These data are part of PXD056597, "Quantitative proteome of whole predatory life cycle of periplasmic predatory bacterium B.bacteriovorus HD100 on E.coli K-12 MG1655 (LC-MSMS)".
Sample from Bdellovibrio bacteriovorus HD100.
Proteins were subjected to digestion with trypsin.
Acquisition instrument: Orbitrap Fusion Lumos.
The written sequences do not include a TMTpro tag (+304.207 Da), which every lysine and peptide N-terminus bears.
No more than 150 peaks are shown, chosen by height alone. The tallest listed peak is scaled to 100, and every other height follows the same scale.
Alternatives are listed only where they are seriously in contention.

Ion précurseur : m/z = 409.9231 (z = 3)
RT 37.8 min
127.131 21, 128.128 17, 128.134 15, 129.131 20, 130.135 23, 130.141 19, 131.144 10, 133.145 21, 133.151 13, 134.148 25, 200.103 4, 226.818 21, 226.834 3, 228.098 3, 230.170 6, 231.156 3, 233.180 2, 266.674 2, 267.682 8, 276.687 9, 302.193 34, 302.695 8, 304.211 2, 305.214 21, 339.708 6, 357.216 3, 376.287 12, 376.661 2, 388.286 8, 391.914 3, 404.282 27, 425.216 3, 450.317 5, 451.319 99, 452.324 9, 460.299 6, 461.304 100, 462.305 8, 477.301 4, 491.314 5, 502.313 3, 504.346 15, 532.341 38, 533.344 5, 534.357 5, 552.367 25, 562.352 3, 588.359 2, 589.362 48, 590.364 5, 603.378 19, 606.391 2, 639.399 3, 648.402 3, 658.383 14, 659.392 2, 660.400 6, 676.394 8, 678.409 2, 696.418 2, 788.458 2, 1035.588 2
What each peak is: 127.131 is reporter ion | 128.128 is reporter ion | 128.134 is reporter ion | 129.131 is reporter ion | 130.135 is reporter ion | 130.141 is reporter ion | 131.144 is reporter ion | 133.145 is reporter ion | 133.151 is reporter ion | 134.148 is reporter ion | 267.682 is y2-H2O 2+ | 276.687 is y2 2+ | 305.214 is tag ion | 339.708 is y4-H2O 2+ | 376.287 is a1 | 404.282 is b1 | 451.319 is y1 | 452.324 is y1 isotope | 461.304 is b2 | 462.305 is b2 isotope | 504.346 is a3 | 532.341 is b3 | 533.344 is b3 isotope | 534.357 is y2-H2O | 552.367 is y2 | 589.362 is b4 | 590.364 is b4 isotope | 639.399 is y3 | 648.402 is a5 | 658.383 is b5-H2O | 659.392 is b5-H2O isotope | 676.394 is b5 | 678.409 is y4-H2O | 696.418 is y4
Sequence: VGAGSTK, 0.99
Mass error: -0.4 ppm
Explained intensity: 80%
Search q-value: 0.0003
Protein's organism: Bdellovibrio bacteriovorus